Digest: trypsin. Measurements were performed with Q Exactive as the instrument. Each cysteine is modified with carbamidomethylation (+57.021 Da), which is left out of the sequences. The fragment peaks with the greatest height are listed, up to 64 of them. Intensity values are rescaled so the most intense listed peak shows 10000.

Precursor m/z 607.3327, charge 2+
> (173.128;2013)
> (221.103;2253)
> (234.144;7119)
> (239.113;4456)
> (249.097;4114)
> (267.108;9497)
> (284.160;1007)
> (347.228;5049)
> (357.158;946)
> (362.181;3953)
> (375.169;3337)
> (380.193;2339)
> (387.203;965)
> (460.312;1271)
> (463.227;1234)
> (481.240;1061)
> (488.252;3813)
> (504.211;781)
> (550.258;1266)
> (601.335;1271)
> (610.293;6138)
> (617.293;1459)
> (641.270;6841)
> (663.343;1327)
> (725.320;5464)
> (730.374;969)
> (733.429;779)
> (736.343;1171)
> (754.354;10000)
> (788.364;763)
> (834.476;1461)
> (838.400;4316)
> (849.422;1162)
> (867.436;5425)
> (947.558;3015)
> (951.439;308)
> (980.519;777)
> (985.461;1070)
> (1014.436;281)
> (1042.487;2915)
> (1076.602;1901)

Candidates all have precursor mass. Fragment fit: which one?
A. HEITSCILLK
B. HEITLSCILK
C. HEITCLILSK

C, that is, HEITCLILSK.

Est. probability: 99%
Matched peaks: 754.354 = b6, 267.108 = b2, 234.144 = y2, 641.270 = b5, 867.436 = b7, 347.228 = y3, 239.113 = a2, 249.097 = b2-H2O, 362.181 = b3-H2O, 488.252 = int(ITCL), 375.169 = int(ITC), 947.558 = y8, 380.193 = b3, 1076.602 = y9, 834.476 = y7, 460.312 = y4, 463.227 = b4-H2O, 736.343 = b6-H2O, 849.422 = b7-H2O, 481.240 = b4, 387.203 = int(CLI), 357.158 = int(ITC-H2O), 504.211 = int(EITC), 733.429 = y6, 980.519 = b8
Probably mixed in: ATGFLDSGYQR, charge 2, m/z 607.79; its peaks: 610.293 = y5, 725.320 = y6, 838.400 = y7, 1042.487 = y9